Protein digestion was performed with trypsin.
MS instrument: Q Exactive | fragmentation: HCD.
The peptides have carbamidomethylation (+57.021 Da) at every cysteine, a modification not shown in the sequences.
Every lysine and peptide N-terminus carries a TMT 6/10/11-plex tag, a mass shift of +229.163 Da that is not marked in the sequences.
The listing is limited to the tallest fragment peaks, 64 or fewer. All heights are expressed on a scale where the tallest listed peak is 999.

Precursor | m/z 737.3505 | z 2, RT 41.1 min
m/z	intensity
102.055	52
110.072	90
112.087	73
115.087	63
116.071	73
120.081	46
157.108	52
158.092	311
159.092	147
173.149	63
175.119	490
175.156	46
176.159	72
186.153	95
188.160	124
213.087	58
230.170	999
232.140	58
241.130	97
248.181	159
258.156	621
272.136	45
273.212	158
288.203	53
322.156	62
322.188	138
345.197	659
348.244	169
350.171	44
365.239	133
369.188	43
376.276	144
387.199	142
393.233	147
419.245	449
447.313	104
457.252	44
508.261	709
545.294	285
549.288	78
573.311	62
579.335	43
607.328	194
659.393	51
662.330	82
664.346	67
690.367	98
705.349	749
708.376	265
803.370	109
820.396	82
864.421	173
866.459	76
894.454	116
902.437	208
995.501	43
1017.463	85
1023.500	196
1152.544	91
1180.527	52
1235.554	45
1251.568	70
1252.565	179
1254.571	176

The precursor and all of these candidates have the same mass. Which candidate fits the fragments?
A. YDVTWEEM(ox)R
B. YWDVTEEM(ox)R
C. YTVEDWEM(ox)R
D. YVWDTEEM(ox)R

A

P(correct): 0.99
Matched peaks: {"230.170": "cleaved tag", "705.349": "precursor-CH4SO(2+)", "508.261": "b2", "258.156": "y2-CH4SO", "175.119": "y1", "158.092": "y1-NH3", "708.376": "b4", "902.437": "y7-CH4SO", "1023.500": "b6", "607.328": "b3", "159.092": "immonium W", "393.233": "b1", "387.199": "y3-CH4SO", "365.239": "a1", "894.454": "b5", "803.370": "y6-CH4SO", "690.367": "b4-H2O", "1152.544": "b7", "1017.463": "y8-CH4SO", "866.459": "a5", "112.087": "immonium R-NH3", "322.156": "y2", "102.055": "immonium E", "157.108": "y1-H2O", "995.501": "a6", "579.335": "a3"}